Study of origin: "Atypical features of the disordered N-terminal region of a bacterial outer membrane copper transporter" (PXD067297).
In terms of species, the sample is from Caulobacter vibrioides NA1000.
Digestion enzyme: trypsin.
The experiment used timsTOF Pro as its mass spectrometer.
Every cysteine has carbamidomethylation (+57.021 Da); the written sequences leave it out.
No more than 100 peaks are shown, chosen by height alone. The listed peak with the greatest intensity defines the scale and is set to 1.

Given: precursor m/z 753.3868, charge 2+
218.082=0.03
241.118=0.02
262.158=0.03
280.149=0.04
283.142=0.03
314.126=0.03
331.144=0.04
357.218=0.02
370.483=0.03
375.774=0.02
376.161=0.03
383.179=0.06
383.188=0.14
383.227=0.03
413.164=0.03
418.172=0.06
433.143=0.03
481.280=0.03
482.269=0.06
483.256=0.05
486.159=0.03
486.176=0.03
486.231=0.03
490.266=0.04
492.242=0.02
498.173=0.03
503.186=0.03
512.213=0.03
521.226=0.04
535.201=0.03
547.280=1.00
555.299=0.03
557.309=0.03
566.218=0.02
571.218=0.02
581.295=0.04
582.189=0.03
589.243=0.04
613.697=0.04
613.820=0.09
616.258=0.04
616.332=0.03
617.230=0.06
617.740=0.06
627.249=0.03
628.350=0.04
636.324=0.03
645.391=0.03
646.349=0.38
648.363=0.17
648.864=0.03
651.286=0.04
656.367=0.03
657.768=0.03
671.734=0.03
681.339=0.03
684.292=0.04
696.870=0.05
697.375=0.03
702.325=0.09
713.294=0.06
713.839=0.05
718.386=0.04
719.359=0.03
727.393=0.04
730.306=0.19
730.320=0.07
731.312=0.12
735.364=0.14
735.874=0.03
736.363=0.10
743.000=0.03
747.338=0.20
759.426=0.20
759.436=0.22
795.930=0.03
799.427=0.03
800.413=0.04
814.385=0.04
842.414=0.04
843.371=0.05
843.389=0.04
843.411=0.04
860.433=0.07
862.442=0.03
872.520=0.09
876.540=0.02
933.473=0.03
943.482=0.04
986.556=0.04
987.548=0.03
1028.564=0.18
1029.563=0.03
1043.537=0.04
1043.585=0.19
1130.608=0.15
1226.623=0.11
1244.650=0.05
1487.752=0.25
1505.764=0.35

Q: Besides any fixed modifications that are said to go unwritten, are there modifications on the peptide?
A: Negative.

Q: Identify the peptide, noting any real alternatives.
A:
  GGFNSGNLLVGDISR (99%)

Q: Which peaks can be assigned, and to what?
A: {"357.218": "y3-H2O", "376.161": "b4", "490.266": "y4", "503.186": "b6-NH3", "547.280": "y5", "557.309": "y11-NH3 2+", "613.820": "y12-H2O 2+", "616.258": "b7-H2O", "617.230": "b7-NH3", "628.350": "y6-H2O", "646.349": "y6", "730.320": "b8-NH3", "747.338": "b8", "759.436": "y7", "842.414": "b9-H2O", "843.389": "b9-NH3", "860.433": "b9", "872.520": "y8", "986.556": "y9", "1043.585": "y10", "1130.608": "y11", "1226.623": "b13-H2O", "1244.650": "b13", "1505.764": "parent"}

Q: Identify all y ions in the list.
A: y4, y5, y6, y7, y8, y9, y10 and y11.

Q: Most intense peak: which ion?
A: The peak at m/z 547.280 comes from y5, that is, the last 5 residues (GDISR), charge 1+.

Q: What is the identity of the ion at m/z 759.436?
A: The signal at m/z 759.436 corresponds to y7, namely the last 7 residues (LVGDISR), charge 1+.

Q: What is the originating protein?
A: Vitamin B12 receptor (CCNA_01826, A0A0H3C7I0), residues 129 to 143.